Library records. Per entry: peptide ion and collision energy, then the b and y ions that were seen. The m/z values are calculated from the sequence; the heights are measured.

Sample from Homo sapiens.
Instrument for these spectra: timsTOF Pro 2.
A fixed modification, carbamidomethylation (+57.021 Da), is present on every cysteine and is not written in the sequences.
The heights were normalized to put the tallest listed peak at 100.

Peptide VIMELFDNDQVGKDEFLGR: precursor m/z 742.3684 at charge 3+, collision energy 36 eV
mass_to_charge = 213.16; I = 100; ion = b2 / mass_to_charge = 344.20; I = 64; ion = b3 / mass_to_charge = 345.22; I = 36; ion = y3 / mass_to_charge = 473.24; I = 34; ion = b4 / mass_to_charge = 492.29; I = 47; ion = y4 / mass_to_charge = 574.81; I = 43; ion = y10^2 /
mass_to_charge = 586.33; I = 51; ion = b5 / mass_to_charge = 621.34; I = 55; ion = y5 / mass_to_charge = 632.32; I = 50; ion = y11^2 / mass_to_charge = 689.34; I = 54; ion = y12^2 / mass_to_charge = 736.36; I = 49; ion = y6 / mass_to_charge = 746.85; I = 53; ion = y13^2 /
mass_to_charge = 820.39; I = 79; ion = y14^2 / mass_to_charge = 864.46; I = 25; ion = y7 / mass_to_charge = 876.93; I = 60; ion = y15^2 / mass_to_charge = 921.48; I = 49; ion = y8 / mass_to_charge = 941.45; I = 68; ion = y16^2 / mass_to_charge = 1006.97; I = 31; ion = y17^2 /
mass_to_charge = 1020.55; I = 10; ion = y9 / mass_to_charge = 1063.51; I = 10; ion = y18^2 / mass_to_charge = 1148.61; I = 19; ion = y10 / mass_to_charge = 1263.63; I = 50; ion = y11 / mass_to_charge = 1361.64; I = 50; ion = b12 / mass_to_charge = 1377.68; I = 52; ion = y12

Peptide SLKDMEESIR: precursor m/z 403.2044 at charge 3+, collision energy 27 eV
mass_to_charge = 288.20; I = 82; ion = y2 / mass_to_charge = 329.22; I = 90; ion = b3 / mass_to_charge = 375.24; I = 36; ion = y3 / mass_to_charge = 444.25; I = 100; ion = b4 / mass_to_charge = 504.28; I = 43; ion = y4 / mass_to_charge = 575.29; I = 73; ion = b5 /
mass_to_charge = 879.39; I = 18; ion = y7

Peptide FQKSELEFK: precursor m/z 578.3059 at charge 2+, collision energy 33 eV
mass_to_charge = 276.13; I = 29; ion = b2 / mass_to_charge = 294.18; I = 75; ion = y2 / mass_to_charge = 423.22; I = 15; ion = y3 / mass_to_charge = 536.31; I = 31; ion = y4 / mass_to_charge = 620.30; I = 43; ion = b5 / mass_to_charge = 665.35; I = 83; ion = y5 /
mass_to_charge = 733.39; I = 11; ion = b6 / mass_to_charge = 752.38; I = 77; ion = y6 / mass_to_charge = 862.43; I = 31; ion = b7 / mass_to_charge = 880.48; I = 100; ion = y7 / mass_to_charge = 1008.54; I = 76; ion = y8

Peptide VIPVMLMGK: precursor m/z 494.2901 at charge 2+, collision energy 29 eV
mass_to_charge = 310.21; I = 35; ion = b3 / mass_to_charge = 335.17; I = 12; ion = y3 / mass_to_charge = 448.26; I = 69; ion = y4 / mass_to_charge = 579.30; I = 62; ion = y5 / mass_to_charge = 678.37; I = 13; ion = y6 / mass_to_charge = 775.42; I = 100; ion = y7

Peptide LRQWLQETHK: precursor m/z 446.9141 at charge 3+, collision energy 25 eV
mass_to_charge = 270.19; I = 31; ion = b2 / mass_to_charge = 284.17; I = 46; ion = y2 / mass_to_charge = 292.67; I = 100; ion = b4^2 / mass_to_charge = 349.21; I = 55; ion = b5^2 / mass_to_charge = 385.22; I = 74; ion = y3 / mass_to_charge = 398.25; I = 49; ion = b3 /
mass_to_charge = 514.26; I = 24; ion = y4 / mass_to_charge = 584.33; I = 30; ion = b4 / mass_to_charge = 613.33; I = 41; ion = y9^2 / mass_to_charge = 642.32; I = 30; ion = y5 / mass_to_charge = 697.41; I = 55; ion = b5

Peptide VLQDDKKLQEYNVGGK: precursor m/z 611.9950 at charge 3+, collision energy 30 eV
mass_to_charge = 261.16; I = 54; ion = y3 / mass_to_charge = 341.22; I = 28; ion = b3 / mass_to_charge = 360.22; I = 24; ion = y4 / mass_to_charge = 447.72; I = 72; ion = y8^2 / mass_to_charge = 456.25; I = 13; ion = b4 / mass_to_charge = 474.27; I = 11; ion = y5 /
mass_to_charge = 568.31; I = 30; ion = y10^2 / mass_to_charge = 571.27; I = 79; ion = b5 / mass_to_charge = 632.36; I = 70; ion = y11^2 / mass_to_charge = 637.33; I = 100; ion = y6 / mass_to_charge = 689.87; I = 45; ion = y12^2 / mass_to_charge = 699.37; I = 53; ion = b6 /
mass_to_charge = 747.38; I = 64; ion = y13^2 / mass_to_charge = 766.37; I = 39; ion = y7 / mass_to_charge = 811.41; I = 83; ion = y14^2 / mass_to_charge = 844.44; I = 29; ion = b15^2 / mass_to_charge = 867.95; I = 29; ion = y15^2 / mass_to_charge = 894.43; I = 79; ion = y8 /
mass_to_charge = 1007.52; I = 43; ion = y9 / mass_to_charge = 1135.61; I = 87; ion = y10 / mass_to_charge = 1378.73; I = 12; ion = y12

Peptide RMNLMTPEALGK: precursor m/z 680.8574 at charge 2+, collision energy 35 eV
mass_to_charge = 317.22; I = 98; ion = y3 / mass_to_charge = 614.35; I = 62; ion = y6 / mass_to_charge = 646.32; I = 100; ion = b5 / mass_to_charge = 747.36; I = 52; ion = b6 / mass_to_charge = 1044.50; I = 62; ion = b9 / mass_to_charge = 1157.58; I = 25; ion = b10 /
mass_to_charge = 1214.60; I = 55; ion = b11

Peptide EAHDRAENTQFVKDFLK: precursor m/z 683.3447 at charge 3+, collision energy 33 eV
mass_to_charge = 338.15; I = 99; ion = b3 / mass_to_charge = 375.23; I = 64; ion = y6^2 / mass_to_charge = 407.27; I = 42; ion = y3 / mass_to_charge = 512.73; I = 29; ion = b9^2 / mass_to_charge = 522.29; I = 33; ion = y4 / mass_to_charge = 563.32; I = 100; ion = y9^2 /
mass_to_charge = 576.76; I = 70; ion = b10^2 / mass_to_charge = 650.29; I = 56; ion = b11^2 / mass_to_charge = 650.39; I = 60; ion = y5 / mass_to_charge = 684.86; I = 57; ion = y11^2 / mass_to_charge = 749.46; I = 12; ion = y6 / mass_to_charge = 809.35; I = 30; ion = b7 /
mass_to_charge = 855.94; I = 51; ion = y14^2 / mass_to_charge = 896.52; I = 47; ion = y7

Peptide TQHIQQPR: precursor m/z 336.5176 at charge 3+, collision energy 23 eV
mass_to_charge = 272.17; I = 59; ion = y2 / mass_to_charge = 367.17; I = 100; ion = b3 / mass_to_charge = 400.23; I = 23; ion = y3 / mass_to_charge = 480.26; I = 63; ion = b4 / mass_to_charge = 528.29; I = 77; ion = y4 / mass_to_charge = 641.37; I = 65; ion = y5

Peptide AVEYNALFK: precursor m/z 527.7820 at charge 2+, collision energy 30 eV
mass_to_charge = 294.18; I = 57; ion = y2 / mass_to_charge = 407.27; I = 32; ion = y3 / mass_to_charge = 478.30; I = 100; ion = y4 / mass_to_charge = 592.35; I = 42; ion = y5 / mass_to_charge = 648.30; I = 26; ion = b6 / mass_to_charge = 755.41; I = 45; ion = y6 /
mass_to_charge = 884.45; I = 95; ion = y7 / mass_to_charge = 983.52; I = 82; ion = y8

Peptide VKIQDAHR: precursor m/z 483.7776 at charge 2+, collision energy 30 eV
mass_to_charge = 228.17; I = 22; ion = b2 / mass_to_charge = 312.18; I = 28; ion = y2 / mass_to_charge = 341.25; I = 12; ion = b3 / mass_to_charge = 383.21; I = 37; ion = y3 / mass_to_charge = 498.24; I = 34; ion = y4 / mass_to_charge = 584.34; I = 20; ion = b5 /
mass_to_charge = 626.30; I = 100; ion = y5 / mass_to_charge = 655.38; I = 9; ion = b6 / mass_to_charge = 739.38; I = 92; ion = y6 / mass_to_charge = 867.48; I = 16; ion = y7

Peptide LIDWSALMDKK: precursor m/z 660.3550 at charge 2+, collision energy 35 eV
mass_to_charge = 227.18; I = 26; ion = b2 / mass_to_charge = 275.21; I = 100; ion = y2 / mass_to_charge = 342.20; I = 29; ion = b3 / mass_to_charge = 390.23; I = 86; ion = y3 / mass_to_charge = 521.28; I = 95; ion = y4 / mass_to_charge = 634.36; I = 84; ion = y5 /
mass_to_charge = 686.35; I = 18; ion = b6 / mass_to_charge = 705.40; I = 65; ion = y6 / mass_to_charge = 792.43; I = 39; ion = y7 / mass_to_charge = 799.43; I = 66; ion = b7 / mass_to_charge = 978.51; I = 79; ion = y8 / mass_to_charge = 1045.50; I = 12; ion = b9 /
mass_to_charge = 1093.53; I = 98; ion = y9 / mass_to_charge = 1206.62; I = 67; ion = y10

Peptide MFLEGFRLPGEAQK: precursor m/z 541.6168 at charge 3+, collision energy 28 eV
mass_to_charge = 279.12; I = 44; ion = b2 / mass_to_charge = 346.21; I = 98; ion = y3 / mass_to_charge = 392.20; I = 23; ion = b3 / mass_to_charge = 441.22; I = 21; ion = b7^2 / mass_to_charge = 523.29; I = 39; ion = y9^2 / mass_to_charge = 546.29; I = 18; ion = b9^2 /
mass_to_charge = 551.80; I = 25; ion = y10^2 / mass_to_charge = 616.33; I = 79; ion = y11^2 / mass_to_charge = 629.33; I = 65; ion = y6 / mass_to_charge = 672.87; I = 100; ion = y12^2 / mass_to_charge = 742.41; I = 35; ion = y7 / mass_to_charge = 746.40; I = 37; ion = y13^2 /
mass_to_charge = 1102.60; I = 42; ion = y10 / mass_to_charge = 1231.64; I = 95; ion = y11